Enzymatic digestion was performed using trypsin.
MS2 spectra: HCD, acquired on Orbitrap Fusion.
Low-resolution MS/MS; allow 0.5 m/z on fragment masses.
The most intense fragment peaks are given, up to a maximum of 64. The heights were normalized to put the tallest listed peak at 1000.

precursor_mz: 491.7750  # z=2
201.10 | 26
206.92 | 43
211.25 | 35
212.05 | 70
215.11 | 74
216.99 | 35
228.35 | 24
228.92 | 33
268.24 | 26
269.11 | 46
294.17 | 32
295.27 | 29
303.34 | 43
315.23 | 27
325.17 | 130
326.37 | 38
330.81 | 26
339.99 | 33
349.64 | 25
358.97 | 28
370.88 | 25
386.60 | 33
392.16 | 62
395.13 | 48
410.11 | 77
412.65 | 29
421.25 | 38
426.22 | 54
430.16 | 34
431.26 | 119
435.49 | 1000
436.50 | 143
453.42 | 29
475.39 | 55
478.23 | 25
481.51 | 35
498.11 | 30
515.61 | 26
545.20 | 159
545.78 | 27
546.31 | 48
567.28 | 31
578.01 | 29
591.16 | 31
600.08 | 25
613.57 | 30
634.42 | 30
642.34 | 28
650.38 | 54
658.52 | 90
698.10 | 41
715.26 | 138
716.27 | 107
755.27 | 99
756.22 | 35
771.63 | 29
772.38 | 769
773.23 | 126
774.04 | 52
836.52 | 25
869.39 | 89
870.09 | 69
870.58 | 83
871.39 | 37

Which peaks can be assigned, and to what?
211.25 b2, 268.24 b3, 325.17 b4, 431.26 y4, 435.49 y9++, 545.20 y5, 658.52 y6, 715.26 y7, 755.27 y8-NH3, 756.22 y8-NH3 isotope, 772.38 y8, 773.23 y8 isotope, 869.39 y9

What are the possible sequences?
LPGGLNGAQR
Confidence: 0.99

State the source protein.
Protein DJ-1 homolog A (DJ1A, Q9FPF0), residues 279 to 288 (other genes whose proteins hold it: 1).

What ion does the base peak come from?
mz=435.49; ion=y9++; description=the last 9 residues (PGGLNGAQR), charge 2+

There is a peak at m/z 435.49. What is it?
The peak at m/z 435.49 is assigned to y9++, which represents the last 9 residues (PGGLNGAQR), charge 2+.

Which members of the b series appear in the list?
b2, b3 and b4.